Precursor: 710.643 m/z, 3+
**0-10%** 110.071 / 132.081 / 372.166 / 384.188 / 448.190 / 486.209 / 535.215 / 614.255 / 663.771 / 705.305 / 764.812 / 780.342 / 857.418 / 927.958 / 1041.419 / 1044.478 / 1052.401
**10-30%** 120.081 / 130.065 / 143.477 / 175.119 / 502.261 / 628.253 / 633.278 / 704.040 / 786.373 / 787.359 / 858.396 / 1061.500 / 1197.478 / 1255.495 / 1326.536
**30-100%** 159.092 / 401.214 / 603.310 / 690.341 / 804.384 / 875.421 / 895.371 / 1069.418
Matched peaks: -
Proposed sequence: not identified
Neutral mass: 2128.907 Da

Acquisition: The sample was prepared from Caenorhabditis elegans. Recombinant proteins cross-linked with 0.5 mM BS3, cross-linked bands excised from SDS-PAGE, in-gel trypsin digest; Vanquish Neo with 50 cm µPAC Neo column, 60 min gradient; Orbitrap Ascend DDA, stepped HCD. Experimental condition: treatment: BS3 cross-linking; dose: 0.5 mM BS3; extract: in-gel trypsin digest of cross-linked bands. The digest was prepared with trypsin. Spectrometer: Orbitrap Ascend.